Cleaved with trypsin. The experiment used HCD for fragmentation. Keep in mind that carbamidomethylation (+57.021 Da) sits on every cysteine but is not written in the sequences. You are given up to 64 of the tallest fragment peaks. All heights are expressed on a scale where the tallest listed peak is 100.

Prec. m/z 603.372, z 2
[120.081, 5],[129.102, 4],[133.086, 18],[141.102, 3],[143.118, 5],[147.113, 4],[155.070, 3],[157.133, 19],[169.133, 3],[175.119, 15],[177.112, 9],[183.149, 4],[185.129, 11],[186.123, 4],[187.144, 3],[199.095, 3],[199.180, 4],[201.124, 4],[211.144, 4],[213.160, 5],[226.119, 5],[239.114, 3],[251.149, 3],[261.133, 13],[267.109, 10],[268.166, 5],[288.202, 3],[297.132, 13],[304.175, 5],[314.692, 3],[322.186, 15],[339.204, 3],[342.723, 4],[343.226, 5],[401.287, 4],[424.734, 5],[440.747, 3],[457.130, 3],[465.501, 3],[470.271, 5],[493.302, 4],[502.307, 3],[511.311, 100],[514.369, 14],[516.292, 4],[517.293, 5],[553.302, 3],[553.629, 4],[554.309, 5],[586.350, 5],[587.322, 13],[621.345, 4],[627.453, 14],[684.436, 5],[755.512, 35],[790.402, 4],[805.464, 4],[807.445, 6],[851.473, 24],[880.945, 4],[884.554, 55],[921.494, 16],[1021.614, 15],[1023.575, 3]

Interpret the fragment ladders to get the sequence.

A neutral mass of 1204.729 Da follows from the precursor at m/z 603.372 with charge 2+.

The y series goes from the C-terminus, and its starting value is water plus a proton (19.018):
y1 175.119: +156.101 = R
y2 288.202: +113.083 = L/I
y3 401.287: +113.085 = L/I
y4 514.369: +113.082 = L/I
y5 627.453: +113.084 = L/I
y6 755.512: +128.059 = Q
y7 884.554: +129.042 = a gap consistent with E
y8 1021.614: +137.060 = H
Gap between the last y ion and the whole peptide (MH+): 184.12 = a mass that would fit A + L/I

b ladder as read from the N-terminus, with a proton (1.007) as the base:
b2 185.129: +184.122 = a mass that would fit A + L/I
b3 322.186: +137.057 = H
b 805.464: +483.278 = residues not identified by this step
Gap between the last b ion and the whole peptide (MH+, less water): 382.26 = residues not identified by this step

That gives <gap 184.122>H<gap 129.042>QLLLLR; these steps do not settle the rest. L is written for L/I.

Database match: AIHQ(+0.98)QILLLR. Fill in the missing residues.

The gap of 184.122 is AI, calculated 184.121.
The gap of 129.042 is Q(+0.98), calculated 129.043.
Its calculated mass is 1204.729 Da, and the precursor gives 1204.729.

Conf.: almost certain
Fragment ions:
| m/z | ion |
|---|---|
| 157.133 | a2 |
| 175.119 | y1 |
| 185.129 | b2 |
| 239.114 | internal-HQ(+0.98)-28 |
| 251.149 | internal-IH |
| 267.109 | internal-HQ(+0.98) |
| 288.202 | y2 |
| 304.175 | b3-18 |
| 322.186 | b3 |
| 401.287 | y3 |
| 511.311 | y8(2+) |
| 514.369 | y4 |
| 627.453 | y5 |
| 755.512 | y6 |
| 805.464 | b7 |
| 884.554 | y7 |
| 1021.614 | y8 |